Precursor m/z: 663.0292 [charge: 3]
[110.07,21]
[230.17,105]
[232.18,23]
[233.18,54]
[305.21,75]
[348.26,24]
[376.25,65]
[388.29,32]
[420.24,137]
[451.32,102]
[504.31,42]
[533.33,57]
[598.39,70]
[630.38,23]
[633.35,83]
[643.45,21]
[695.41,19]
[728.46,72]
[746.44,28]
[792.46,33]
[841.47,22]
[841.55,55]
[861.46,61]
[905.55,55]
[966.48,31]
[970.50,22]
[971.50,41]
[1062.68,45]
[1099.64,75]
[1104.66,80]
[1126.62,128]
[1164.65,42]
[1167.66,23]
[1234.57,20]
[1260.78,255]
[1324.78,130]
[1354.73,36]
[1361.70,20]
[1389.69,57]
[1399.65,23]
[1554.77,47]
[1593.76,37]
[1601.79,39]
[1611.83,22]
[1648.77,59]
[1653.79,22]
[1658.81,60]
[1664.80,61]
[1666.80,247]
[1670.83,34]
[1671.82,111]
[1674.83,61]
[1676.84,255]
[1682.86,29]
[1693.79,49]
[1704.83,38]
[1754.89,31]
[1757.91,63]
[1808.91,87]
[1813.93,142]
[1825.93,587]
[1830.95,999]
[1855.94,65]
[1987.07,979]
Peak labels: 451.32 (y1 +K(+304.21)) | 598.39 (y2 +F) | 841.47 (y4 +NE) | 1126.62 (y6 +RE) | 1354.73 (y8 +ID) | 1611.83 (y10 +QE) | 376.25 (b1 +(+304.21)-A) | 504.31 (b2 +Q) | 633.35 (b3 +E) | 746.44 (b4 +I) | 861.46 (b5 +D) | 1389.69 (b9) | 348.26 (a1) | 1361.70 (a9) | 1987.07 (p) | 305.21 (tag ion)
Peptide call: (+304.21)-AQEIDRENEFK(+304.21)
Match confidence: 0.90
Modifications: a TMTpro tag on the N-terminus and a TMTpro tag on K11 | Monoisotopic mass: 1986.0667 Da | Precursor error: -0.5 ppm | Cleavages seen: 8 of 10 | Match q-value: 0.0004 | Precursor neutral mass: 1986.066 Da | Order taken from the database: R6-E7, N8-E9

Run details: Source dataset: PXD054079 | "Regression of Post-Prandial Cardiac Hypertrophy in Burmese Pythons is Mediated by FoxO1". Species: Python bivittatus. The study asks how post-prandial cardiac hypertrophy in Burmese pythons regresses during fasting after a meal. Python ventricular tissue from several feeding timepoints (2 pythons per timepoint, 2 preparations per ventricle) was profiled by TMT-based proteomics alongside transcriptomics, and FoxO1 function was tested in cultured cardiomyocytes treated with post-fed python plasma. The sample: material: heart ventricle tissue; mixed: pooled feeding timepoints (TMT multiplex). Proteolysis was carried out with trypsin. Instrument = Q Exactive HF-X. Multiply charged fragments may be listed at their singly charged m/z, since the data were charge-deconvoluted.